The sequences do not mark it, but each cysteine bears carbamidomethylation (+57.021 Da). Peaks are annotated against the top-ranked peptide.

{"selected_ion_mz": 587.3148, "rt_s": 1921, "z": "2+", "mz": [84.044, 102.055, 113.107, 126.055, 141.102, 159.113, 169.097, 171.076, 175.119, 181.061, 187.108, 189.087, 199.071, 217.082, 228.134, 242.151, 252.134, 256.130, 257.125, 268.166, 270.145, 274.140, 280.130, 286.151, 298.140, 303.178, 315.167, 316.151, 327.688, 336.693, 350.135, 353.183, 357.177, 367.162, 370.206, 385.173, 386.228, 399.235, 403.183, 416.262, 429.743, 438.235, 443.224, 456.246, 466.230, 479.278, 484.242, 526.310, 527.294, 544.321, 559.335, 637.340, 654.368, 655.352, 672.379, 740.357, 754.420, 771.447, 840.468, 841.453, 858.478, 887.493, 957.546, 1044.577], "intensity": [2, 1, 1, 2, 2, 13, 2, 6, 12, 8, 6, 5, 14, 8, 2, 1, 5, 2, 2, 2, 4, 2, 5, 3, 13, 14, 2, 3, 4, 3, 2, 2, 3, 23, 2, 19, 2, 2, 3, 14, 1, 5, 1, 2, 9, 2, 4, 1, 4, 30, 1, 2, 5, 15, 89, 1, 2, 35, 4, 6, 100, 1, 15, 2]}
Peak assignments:
m/z 175.119: y1 +R
m/z 303.178: y2 +Q
m/z 416.262: y3 +L
m/z 544.321: y4 +Q
m/z 672.379: y5 +Q
m/z 336.693: y5^2
m/z 771.447: y6 +V
m/z 386.228: y6^2
m/z 858.478: y7 +S
m/z 429.743: y7^2
m/z 957.546: y8 +V
m/z 479.278: y8^2
m/z 1044.577: y9 +S
m/z 217.082: b2 +ES
m/z 316.151: b3 +V
m/z 403.183: b4 +S
m/z 286.151: y2-17
m/z 399.235: y3-17
m/z 526.310: y4-18
m/z 527.294: y4-17
m/z 655.352: y5-17
m/z 754.420: y6-17
m/z 840.468: y7-18
m/z 841.453: y7-17
m/z 199.071: b2-18
m/z 298.140: b3-18
m/z 385.173: b4-18
m/z 484.242: b5-18
m/z 740.357: b7-18
m/z 102.055: a1
m/z 189.087: a2
m/z 159.113: SV-28 internal
m/z 169.097: SV-18 internal
m/z 187.108: SV internal
m/z 228.134: VQ internal
m/z 242.151: QL internal
m/z 256.130: SVS-18 internal
m/z 257.125: QQ internal
m/z 274.140: SVS internal
m/z 315.167: SVQ internal
m/z 370.206: QQL internal
m/z 443.224: SVQQ internal
m/z 84.044: imm. E-18
Top candidate: ESVSVQQLQR, probability 0.99
Modifications: none
Calculated mass: 1172.6149 Da
Intensity explained: 83%
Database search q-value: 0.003
Protein: Uncharacterized protein (KIW84_062968, A0A9D4W8E9)
Stretches of unproven order: none

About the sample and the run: Sample source (organism): Lathyrus oleraceus. Experimental condition: material: chloroplast membrane fraction; extract: sucrose gradient membrane fraction, in-gel tryptic digest. The digestion used trypsin. Which instrument? Orbitrap Eclipse.